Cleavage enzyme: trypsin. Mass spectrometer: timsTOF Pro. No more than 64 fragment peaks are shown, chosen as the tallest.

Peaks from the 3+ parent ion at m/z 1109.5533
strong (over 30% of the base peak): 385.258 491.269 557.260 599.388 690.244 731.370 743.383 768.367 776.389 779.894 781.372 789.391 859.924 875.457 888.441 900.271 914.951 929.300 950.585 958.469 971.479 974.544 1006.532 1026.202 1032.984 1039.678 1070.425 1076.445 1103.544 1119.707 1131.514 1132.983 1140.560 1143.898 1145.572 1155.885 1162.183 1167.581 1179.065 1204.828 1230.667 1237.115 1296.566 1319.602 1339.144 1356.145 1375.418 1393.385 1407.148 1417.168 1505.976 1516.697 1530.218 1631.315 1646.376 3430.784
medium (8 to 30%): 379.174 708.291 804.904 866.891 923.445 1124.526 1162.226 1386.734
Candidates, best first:
1. ALQLDFYHTSLMVGAAGSAYM(ox)INDAATILPR	about even, 60%
Fragment assignments: y(3) +LPR at 385.258, y(5) +TI at 599.388, y(11) at 1230.667, y(14)++ +SAY at 776.389, y(15)++ +G at 804.904, b(16)++ at 859.924, b(17)++ +G at 888.441, b(22)++ at 1179.065, b(8)-NH3 at 971.479, b(14)-H2O++ at 779.894, b(18)-NH3++ at 923.445, b(19)-H2O++ at 958.469, b(26)-NH3++ at 1356.145, parent-H2O+++ at 1103.544